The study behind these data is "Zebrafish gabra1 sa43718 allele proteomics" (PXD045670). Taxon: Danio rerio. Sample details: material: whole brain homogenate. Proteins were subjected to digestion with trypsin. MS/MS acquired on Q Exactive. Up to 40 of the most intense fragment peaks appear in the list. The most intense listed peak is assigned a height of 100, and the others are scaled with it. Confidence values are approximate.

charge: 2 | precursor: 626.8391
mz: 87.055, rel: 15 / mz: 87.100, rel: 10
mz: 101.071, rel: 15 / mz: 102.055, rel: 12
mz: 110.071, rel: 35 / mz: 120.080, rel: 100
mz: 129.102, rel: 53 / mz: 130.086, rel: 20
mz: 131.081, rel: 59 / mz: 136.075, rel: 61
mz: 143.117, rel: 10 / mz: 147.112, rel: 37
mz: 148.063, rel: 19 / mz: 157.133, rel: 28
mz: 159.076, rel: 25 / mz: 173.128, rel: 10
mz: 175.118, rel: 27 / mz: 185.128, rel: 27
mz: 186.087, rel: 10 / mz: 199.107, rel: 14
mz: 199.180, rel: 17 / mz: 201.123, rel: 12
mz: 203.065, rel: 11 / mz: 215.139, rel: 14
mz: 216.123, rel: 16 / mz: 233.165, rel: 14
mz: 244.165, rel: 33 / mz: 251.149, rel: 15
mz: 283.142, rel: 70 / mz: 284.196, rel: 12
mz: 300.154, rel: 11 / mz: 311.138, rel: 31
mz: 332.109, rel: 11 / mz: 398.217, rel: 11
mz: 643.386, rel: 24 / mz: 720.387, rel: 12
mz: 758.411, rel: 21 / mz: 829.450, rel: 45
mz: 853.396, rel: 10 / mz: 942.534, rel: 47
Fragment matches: y1 +R (175.118) | y5 (643.386) | y6 +D (758.411) | y7 +A (829.450) | y8 +L (942.534) | b2 +FY (311.138) | a2 (283.142) | LA-CO internal (157.133) | LA internal (185.128) | LAD internal (300.154) | imm Q (101.071) | imm F (120.080) | imm Y (136.075)
Top hit: FYLADQLVQR - 99%
Modifications: none
Precursor error: +2.0 ppm
Matched intensity: 50%
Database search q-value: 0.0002
Protein's organism: Danio rerio
Residues the ladder does not order: F1-Y2, Q6-Q9